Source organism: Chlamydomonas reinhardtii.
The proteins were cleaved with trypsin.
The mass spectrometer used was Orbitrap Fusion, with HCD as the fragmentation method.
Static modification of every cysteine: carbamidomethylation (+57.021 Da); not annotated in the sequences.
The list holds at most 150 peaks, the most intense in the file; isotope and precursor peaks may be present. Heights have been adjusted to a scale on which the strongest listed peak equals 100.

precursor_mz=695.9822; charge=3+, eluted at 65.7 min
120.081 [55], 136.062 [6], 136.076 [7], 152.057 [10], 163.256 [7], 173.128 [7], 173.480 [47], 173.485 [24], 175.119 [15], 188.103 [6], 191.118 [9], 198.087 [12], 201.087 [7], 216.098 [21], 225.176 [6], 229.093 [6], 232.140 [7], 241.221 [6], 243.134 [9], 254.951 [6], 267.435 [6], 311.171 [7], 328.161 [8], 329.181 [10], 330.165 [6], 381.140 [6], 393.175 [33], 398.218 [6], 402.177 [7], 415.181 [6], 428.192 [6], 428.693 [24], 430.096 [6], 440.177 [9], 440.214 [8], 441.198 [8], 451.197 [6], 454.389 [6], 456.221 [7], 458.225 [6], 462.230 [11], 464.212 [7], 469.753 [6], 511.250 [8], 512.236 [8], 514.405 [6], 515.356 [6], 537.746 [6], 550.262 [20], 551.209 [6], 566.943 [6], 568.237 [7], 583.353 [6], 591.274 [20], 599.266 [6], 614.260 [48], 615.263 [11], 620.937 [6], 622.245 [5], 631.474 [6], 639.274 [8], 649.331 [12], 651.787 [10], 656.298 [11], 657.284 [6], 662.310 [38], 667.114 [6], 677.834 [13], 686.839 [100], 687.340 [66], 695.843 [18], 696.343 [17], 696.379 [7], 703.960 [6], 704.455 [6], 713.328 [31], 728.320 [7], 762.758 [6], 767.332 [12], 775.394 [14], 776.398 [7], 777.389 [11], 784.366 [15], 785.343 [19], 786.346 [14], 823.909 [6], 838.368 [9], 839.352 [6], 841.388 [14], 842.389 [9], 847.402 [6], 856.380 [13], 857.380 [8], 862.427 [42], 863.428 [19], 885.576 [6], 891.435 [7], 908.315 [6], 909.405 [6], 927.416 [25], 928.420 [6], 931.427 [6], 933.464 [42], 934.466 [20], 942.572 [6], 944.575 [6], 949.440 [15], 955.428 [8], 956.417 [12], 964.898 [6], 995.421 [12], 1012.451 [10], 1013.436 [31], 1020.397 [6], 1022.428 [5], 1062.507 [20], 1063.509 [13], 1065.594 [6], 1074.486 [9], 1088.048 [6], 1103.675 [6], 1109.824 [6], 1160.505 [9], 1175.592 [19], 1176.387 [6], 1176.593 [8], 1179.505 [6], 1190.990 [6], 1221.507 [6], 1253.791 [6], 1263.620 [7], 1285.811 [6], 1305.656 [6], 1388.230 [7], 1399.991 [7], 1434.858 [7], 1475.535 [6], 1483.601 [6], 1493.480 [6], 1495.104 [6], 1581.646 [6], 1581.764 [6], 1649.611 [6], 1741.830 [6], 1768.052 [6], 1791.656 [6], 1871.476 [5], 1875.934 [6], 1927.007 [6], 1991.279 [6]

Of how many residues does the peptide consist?
The peptide is 19 residues long.

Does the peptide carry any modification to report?
Yes. Mods: oxidation on M17.

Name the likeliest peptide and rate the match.
1. QAQQEAEAAFGNGAVYM(ox)ER - very high

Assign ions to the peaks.
* 120.081 = immonium F
* 136.076 = immonium Y
* 175.119 = y1+
* 229.093 = GNG internal
* 328.161 = b3+
* 451.197 = y3+
* 456.221 = b4+
* 550.262 = y4-CH4SO+
* 568.237 = b5-NH3+
* 614.260 = y4+
* 615.263 = y4+ isotope
* 639.274 = b6-NH3+
* 649.331 = y5-CH4SO+
* 656.298 = b6+
* 713.328 = y5+
* 767.332 = b7-H2O+
* 777.389 = y7-CH4SO+
* 784.366 = y6+
* 785.343 = b7+
* 786.346 = b7+ isotope
* 838.368 = b8-H2O+
* 839.352 = b8-NH3+
* 841.388 = y7+
* 842.389 = y7+ isotope
* 856.380 = b8+
* 857.380 = b8+ isotope
* 891.435 = y8-CH4SO+
* 909.405 = b9-H2O+
* 927.416 = b9+
* 928.420 = b9+ isotope
* 955.428 = y8+
* 995.421 = y9-NH3+
* 1012.451 = y9+
* 1074.486 = b10+
Looks chimeric with: QSLEASLAETEGR, charge 2, m/z 695.84; its peaks: b2+ 216.098, y2+ 232.140, b3+ 329.181, b4+ 458.225, y4+ 462.230, y5+ 591.274, y6+ 662.310, y7+ 775.394, y8+ 862.427, y9+ 933.464, y10+ 1062.507, y11+ 1175.592